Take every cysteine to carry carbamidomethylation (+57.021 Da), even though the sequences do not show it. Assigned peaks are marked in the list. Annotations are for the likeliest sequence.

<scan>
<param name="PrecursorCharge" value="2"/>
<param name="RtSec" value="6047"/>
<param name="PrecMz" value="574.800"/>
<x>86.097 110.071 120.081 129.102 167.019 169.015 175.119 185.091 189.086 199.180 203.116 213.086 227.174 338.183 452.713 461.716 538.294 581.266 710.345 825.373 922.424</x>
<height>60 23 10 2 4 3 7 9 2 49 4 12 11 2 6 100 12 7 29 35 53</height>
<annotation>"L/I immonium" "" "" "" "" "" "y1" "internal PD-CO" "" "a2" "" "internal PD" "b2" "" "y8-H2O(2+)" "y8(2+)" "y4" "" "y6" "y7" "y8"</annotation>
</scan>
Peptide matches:
  LLPDGDTYVR, probability 99%
Calculated monoisotopic mass: 1147.5873 Da | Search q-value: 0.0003 | Source protein: Probable M18 family aminopeptidase 2 (apeB, Q88M44) | Species: Pseudomonas putida | Neutral mass: 1147.585 Da | Order not shown by the fragments: G5-D6, T7-V9

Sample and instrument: Sample species: Pseudomonas putida KT2440. Experimental condition: strain: PaW85 (KT2440 isogenic); material: whole cells; genotype: truA deletion; medium: M9 glucose + casamino acids; time: mid-log phase. The digesting enzyme was trypsin. Instrument | LTQ Orbitrap XL.